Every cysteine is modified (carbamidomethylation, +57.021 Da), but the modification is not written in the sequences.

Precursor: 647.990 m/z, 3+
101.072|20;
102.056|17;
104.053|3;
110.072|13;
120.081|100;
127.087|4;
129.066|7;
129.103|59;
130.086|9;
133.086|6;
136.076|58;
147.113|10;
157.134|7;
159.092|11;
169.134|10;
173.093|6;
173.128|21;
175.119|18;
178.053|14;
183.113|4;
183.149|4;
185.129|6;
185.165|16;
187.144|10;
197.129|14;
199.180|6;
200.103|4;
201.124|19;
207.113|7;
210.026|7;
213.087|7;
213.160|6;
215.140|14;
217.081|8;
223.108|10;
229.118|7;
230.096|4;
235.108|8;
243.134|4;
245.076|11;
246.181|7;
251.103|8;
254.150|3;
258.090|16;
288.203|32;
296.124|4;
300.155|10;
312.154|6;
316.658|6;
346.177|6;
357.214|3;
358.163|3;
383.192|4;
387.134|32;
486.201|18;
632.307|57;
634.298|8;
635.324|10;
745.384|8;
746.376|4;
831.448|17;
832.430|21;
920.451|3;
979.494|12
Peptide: YSLADLTAQFSLPCEVK (prob. 0.90)
Modifications: only the fixed ones | Formula: C87H136N20O28S | Matched intensity: 55% | Protein match: Protein THEMIS2 (THEMIS2, Q5TEJ8) | Neutral mass: 1940.948 Da | Order taken from the database: Y1-S2, L3-Q9, P13-E15
Assigned peaks: 147.113: y1, 246.181: y2, 632.307: y5, 316.658: y5++, 745.384: y6, 832.430: y7, 979.494: y8, 251.103: b2, 129.103: y1-H2O, 130.086: y1-NH3, 357.214: y3-H2O, 346.177: b3-H2O, 746.376: b7-H2O, 223.108: a2, 300.155: int LAD, 387.134: int PCE, 486.201: int PCEV, 101.072: imm Q, 102.056: imm E, 120.081: imm F, 136.076: imm Y

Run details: The specimen is from Homo sapiens. Sample details: material: peripheral blood mononuclear cells; treatment: inflammatory stimulation; extract: cytoplasmic protein fraction; method: Q Exactive, shotgun LC-MS/MS. Proteins were subjected to digestion with trypsin. Dissociation method: HCD.